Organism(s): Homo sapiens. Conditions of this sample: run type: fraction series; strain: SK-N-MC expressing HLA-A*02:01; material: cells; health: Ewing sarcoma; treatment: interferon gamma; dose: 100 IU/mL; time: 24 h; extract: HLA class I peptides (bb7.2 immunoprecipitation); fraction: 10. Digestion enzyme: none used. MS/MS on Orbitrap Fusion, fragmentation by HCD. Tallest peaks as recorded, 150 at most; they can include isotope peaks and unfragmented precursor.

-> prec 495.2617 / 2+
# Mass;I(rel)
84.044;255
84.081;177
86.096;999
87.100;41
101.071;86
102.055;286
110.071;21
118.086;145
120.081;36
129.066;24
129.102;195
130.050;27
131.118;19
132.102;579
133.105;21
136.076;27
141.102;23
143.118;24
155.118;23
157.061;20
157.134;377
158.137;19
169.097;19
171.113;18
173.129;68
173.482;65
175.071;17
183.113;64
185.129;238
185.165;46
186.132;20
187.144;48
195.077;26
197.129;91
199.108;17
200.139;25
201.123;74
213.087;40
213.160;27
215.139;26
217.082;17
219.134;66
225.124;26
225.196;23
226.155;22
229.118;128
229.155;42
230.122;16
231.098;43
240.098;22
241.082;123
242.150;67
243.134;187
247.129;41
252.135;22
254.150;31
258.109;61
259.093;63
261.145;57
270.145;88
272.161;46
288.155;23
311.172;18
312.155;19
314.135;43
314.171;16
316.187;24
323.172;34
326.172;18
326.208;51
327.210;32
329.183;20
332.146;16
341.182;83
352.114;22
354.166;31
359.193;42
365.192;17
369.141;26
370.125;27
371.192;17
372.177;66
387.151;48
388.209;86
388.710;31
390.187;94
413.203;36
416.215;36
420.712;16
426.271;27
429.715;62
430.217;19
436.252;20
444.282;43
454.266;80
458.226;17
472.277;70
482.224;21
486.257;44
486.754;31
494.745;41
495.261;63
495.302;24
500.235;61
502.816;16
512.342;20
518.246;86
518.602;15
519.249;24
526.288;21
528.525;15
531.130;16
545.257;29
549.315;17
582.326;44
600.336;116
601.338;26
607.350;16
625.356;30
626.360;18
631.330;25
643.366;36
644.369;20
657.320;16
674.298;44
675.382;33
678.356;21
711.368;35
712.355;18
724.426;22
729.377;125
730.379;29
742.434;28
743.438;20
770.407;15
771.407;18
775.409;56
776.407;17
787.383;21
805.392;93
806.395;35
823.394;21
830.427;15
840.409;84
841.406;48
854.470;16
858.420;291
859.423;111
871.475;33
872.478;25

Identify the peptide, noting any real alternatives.
ALSSLQEEL
Certainty: probable, 85%
Other possibilities: ETKLQEEL, unlikely, 15%
Another sequence also explains some of the peaks.

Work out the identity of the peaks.
84.04 E-H2O immonium, 86.10 L/I immonium, 87.10 L/I immonium 13C, 101.07 Q immonium, 102.06 E immonium, 132.10 y1, 133.11 y1 13C, 157.06 internal SS-H2O, 157.13 a2, 158.14 a2 13C, 173.13 internal LS-CO, 175.07 internal SS, 183.11 internal LS-H2O, 185.13 b2, 186.13 b2 13C, 201.12 internal LS, 231.10 internal EE-CO, 240.10 internal QE-H2O, 241.08 internal EE-H2O, 242.15 internal LQ, 243.13 y2-H2O, 254.15 b3-H2O, 258.11 internal QE, 259.09 internal EE, 261.15 y2, 270.15 internal LSS-H2O, 272.16 b3, 288.16 internal LSS, 311.17 internal SLQ-H2O, 329.18 internal SLQ, 341.18 b4-H2O, 359.19 b4, 369.14 internal QEE-H2O, 371.19 internal LQE, 372.18 y3-H2O, 387.15 internal QEE, 390.19 y3, 416.22 internal SSLQ, 444.28 a5, 454.27 b5-H2O, 458.23 internal SLQE, 472.28 b5, 486.26 precursor-H2O++, 486.75 precursor-H2O++ 13C, 495.26 precursor++, 500.24 y4-H2O, 518.25 y4, 519.25 y4 13C, 582.33 b6-H2O, 600.34 b6, 601.34 b6 13C, 631.33 y5, 711.37 b7-H2O, 712.36 b7-NH3, 729.38 b7, 730.38 b7 13C, 787.38 y7-H2O, 805.39 y7, 806.40 y7 13C, 830.43 a8, 840.41 b8-H2O, 841.41 b8-H2O 13C, 858.42 b8, 859.42 b8 13C

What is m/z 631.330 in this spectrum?
m/z: 631.330 | Ion: y5 | Description: the last 5 residues (LQEEL), charge 1+

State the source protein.
Cell cycle progression protein 1 (CCPG1, Q9ULG6), residues 320 to 328.

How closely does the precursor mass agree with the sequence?
Error in ppm: +1.2 (calculated m/z 495.2611).

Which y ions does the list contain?
y1, y2, y3, y4, y5 and y7.